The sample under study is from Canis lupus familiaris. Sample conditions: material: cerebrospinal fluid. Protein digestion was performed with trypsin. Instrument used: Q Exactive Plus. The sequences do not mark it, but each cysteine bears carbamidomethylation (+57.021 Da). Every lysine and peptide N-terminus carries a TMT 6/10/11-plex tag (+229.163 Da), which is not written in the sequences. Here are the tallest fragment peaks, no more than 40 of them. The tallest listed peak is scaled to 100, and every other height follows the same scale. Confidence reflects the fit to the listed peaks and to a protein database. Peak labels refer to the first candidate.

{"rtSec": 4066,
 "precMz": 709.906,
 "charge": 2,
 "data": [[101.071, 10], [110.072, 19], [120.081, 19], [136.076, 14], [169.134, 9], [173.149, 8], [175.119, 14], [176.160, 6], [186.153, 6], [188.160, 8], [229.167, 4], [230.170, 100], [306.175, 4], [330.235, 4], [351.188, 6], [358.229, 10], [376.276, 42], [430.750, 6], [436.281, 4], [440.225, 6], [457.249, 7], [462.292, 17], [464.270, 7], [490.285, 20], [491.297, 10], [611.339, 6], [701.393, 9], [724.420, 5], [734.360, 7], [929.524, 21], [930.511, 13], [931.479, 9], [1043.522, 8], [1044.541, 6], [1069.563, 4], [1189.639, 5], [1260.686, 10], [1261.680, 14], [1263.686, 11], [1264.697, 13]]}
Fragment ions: intact tag (230.17); y1 (376.28); y6 (929.52); b2 (490.29); a2 (462.29); Y immonium (136.08); y2 (491.30); b4 (701.39); b7 (1043.52)
Top candidate: PYPNNLDK
Estimated confidence: 0.95
Cleavages seen: 4 of 7
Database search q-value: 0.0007
Order not shown by the fragments: P1-Y2, P3-N4, N5-L6